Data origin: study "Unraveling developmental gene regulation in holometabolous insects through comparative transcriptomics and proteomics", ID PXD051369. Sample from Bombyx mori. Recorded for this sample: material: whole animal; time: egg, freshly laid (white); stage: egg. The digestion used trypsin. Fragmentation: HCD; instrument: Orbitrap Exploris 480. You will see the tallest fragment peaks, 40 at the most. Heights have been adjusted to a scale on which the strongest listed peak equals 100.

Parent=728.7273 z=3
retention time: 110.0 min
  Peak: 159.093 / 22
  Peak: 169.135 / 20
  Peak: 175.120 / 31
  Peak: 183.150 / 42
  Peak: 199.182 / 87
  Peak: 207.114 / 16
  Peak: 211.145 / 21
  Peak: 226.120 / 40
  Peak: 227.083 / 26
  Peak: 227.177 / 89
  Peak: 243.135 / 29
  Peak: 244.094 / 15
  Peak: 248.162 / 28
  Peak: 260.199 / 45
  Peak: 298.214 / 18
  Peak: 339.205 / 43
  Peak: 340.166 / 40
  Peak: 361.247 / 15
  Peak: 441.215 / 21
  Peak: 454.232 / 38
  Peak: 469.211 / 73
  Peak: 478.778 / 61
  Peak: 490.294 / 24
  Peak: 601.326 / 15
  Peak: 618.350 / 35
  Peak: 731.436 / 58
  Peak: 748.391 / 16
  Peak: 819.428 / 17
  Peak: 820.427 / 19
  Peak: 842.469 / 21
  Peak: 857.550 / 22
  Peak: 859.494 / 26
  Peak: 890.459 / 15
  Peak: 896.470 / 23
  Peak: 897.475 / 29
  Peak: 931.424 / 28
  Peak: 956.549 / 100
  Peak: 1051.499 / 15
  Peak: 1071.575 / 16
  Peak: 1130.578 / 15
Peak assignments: {"y8": 956.55, "b2": 227.18, "a2": 199.18, "y8++": 478.78, "y6": 731.44, "PIQ internal": 339.21, "PI-CO internal": 183.15, "PQ internal": 226.12, "PIQD internal": 454.23, "y5": 618.35, "EL internal": 243.14, "y2": 248.16, "y7": 859.49, "y4": 490.29, "PI internal": 211.15, "y7-NH3": 842.47, "b3": 298.21, "y9": 1071.58, "y5-NH3": 601.33, "y3": 361.25, "QD internal": 244.09}
ID: LLAPIQDTFNDPQLQELTK, 99%
Mods: none; Monoisotopic mass: 2183.1474 Da; Cleavages seen: 10 of 18; Observed mass: 2183.160 Da